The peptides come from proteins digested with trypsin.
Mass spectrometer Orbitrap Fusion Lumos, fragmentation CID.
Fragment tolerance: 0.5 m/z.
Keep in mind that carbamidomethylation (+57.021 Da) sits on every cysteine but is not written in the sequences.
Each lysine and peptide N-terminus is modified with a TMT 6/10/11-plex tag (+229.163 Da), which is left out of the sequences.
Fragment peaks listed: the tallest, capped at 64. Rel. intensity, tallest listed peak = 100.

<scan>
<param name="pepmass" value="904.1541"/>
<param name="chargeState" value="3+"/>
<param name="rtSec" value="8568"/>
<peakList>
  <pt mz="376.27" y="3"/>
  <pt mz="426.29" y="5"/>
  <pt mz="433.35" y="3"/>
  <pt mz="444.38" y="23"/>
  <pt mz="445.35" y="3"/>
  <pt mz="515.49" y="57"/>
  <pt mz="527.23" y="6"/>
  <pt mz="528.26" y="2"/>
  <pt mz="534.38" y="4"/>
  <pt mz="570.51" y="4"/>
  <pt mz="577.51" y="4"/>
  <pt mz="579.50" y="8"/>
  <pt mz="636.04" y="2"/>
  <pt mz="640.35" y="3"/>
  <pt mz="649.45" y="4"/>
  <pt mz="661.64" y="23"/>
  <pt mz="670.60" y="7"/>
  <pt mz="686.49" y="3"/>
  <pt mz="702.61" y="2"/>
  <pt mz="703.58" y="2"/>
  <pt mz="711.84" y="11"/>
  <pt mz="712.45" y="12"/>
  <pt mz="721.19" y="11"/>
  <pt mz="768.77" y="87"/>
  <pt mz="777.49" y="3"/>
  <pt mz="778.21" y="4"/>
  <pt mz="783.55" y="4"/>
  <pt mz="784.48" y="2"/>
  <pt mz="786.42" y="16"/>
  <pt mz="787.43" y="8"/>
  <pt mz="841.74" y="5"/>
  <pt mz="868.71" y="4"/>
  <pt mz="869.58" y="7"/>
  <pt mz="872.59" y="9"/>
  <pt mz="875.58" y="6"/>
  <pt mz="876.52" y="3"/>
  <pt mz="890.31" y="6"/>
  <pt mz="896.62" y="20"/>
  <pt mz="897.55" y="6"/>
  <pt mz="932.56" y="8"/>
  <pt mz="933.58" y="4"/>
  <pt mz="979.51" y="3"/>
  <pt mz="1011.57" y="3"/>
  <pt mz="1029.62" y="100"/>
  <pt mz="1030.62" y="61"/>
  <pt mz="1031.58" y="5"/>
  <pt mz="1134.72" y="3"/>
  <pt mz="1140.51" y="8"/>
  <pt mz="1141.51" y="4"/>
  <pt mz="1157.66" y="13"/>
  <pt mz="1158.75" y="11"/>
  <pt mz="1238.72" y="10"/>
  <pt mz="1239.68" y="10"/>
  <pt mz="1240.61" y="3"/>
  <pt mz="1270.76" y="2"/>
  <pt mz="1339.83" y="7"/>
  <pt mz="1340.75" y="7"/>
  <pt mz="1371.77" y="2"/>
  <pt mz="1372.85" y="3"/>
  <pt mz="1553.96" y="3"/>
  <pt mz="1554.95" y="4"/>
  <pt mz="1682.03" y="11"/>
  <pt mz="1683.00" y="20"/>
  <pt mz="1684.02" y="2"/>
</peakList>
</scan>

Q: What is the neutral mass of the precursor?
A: It is 2709.440 Da, since (m/z − 1.00728) × 3 gives that value.

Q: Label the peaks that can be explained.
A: 376.27 = y1 +K | 433.35 = y2 +G | 534.38 = y3 +T | 649.45 = y4 +D | 875.58 = y6 +PE | 932.56 = y7 +G | 1029.62 = y8 +P | 515.49 = y8^2+ | 1157.66 = y9 +Q | 579.50 = y9^2+ | 1270.76 = y10 +L | 636.04 = y10^2+ | 1371.77 = y11 +T | 686.49 = y11^2+ | 444.38 = b2 +TI | 783.55 = b5 +PQN | 896.62 = b6 +L | 1339.83 = b10 | 670.60 = b10^2+ | 721.19 = b11^2+ +T | 1553.96 = b12 +L | 777.49 = b12^2+ | 1682.03 = b13 +Q | 841.74 = b13^2+ | 1011.57 = y8-H2O | 426.29 = b2-H2O | 661.64 = b10-H2O^2+ | 711.84 = b11-H2O^2+ | 768.77 = b12-H2O^2+ | 445.35 = b2 isotope | 784.48 = b5 isotope | 876.52 = y6 isotope | 897.55 = b6 isotope | 933.58 = y7 isotope | 1030.62 = y8 isotope | 1158.75 = y9 isotope | 1340.75 = b10 isotope

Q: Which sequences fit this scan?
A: TIPQNLPCSVTLQPGPEDTGK
How sure: firm, 99%
Also possible: none

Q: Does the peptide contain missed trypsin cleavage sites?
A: It has none.

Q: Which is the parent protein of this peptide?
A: Beta-arrestin-2 (ARRB2, P32121), residues 119 to 139.

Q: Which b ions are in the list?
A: b2, b5, b6, b10, b11, b12 and b13.